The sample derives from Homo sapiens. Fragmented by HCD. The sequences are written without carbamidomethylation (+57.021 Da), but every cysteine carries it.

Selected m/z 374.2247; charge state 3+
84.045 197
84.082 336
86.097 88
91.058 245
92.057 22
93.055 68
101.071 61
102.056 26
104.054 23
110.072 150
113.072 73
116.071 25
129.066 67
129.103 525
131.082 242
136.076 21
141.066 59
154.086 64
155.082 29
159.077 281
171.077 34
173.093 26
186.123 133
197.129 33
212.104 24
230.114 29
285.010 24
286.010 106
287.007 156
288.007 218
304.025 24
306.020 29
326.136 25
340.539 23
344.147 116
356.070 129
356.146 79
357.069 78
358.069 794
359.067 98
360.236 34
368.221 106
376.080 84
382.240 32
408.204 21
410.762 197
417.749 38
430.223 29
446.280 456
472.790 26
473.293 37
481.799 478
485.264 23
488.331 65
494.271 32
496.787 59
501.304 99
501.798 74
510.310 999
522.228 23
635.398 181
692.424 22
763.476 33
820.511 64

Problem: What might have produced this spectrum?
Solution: TGAAGKFKRGK, firm

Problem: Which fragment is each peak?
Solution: 360.24 y3+, 488.33 y4+, 635.40 y5+, 820.51 y7+, 410.76 y7++, 446.28 y8++, 481.80 y9++, 510.31 y10++, 159.08 b2+, 230.11 b3+, 129.10 y1-H2O+, 186.12 y2-H2O+, 501.80 y10-NH3++, 141.07 b2-H2O+, 212.10 b3-H2O+, 131.08 a2+, 368.22 p-H2O+++, 101.07 internal-GA-CO, 129.07 internal-GA, 84.08 immonium K-NH3

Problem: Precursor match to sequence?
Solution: Calculation gives m/z 374.2244, hence an error of +0.9 ppm.

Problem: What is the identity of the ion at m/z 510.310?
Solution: You are looking at y10++ at m/z 510.310, which corresponds to the last 10 residues (GAAGKFKRGK), charge 2+.

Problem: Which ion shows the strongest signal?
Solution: m/z 510.310 corresponds to y10++, i.e. the last 10 residues (GAAGKFKRGK), charge 2+.